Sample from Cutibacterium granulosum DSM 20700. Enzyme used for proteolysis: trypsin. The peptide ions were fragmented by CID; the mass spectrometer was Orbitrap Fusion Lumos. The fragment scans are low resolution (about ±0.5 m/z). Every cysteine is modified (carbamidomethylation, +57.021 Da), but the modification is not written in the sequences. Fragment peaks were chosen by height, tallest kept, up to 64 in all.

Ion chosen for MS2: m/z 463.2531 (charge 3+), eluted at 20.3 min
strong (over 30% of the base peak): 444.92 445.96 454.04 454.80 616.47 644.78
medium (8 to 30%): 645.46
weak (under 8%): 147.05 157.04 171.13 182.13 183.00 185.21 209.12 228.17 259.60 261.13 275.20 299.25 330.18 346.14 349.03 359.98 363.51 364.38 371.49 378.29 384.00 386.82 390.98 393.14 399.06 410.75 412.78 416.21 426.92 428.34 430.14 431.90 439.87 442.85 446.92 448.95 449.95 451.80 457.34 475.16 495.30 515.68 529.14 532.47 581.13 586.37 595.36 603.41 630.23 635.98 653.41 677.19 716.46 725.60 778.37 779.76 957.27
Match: VGAATEVELNEKK - high
PTMs: none
Elemental formula: C59H102N16O22
Monoisotopic mass: 1386.7355 Da
Error: +1.4 ppm
Share of listed intensity explained: 21%
Backbone bonds with an ion: 6 of 12
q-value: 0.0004
Residues whose order the peaks leave open: T5-E6, V7-E11
Peak annotations: 157.04: b2, 228.17: b3, 275.20: y2, 299.25: b4, 529.14: b6, 616.47: y11 2+, 644.78: y12 2+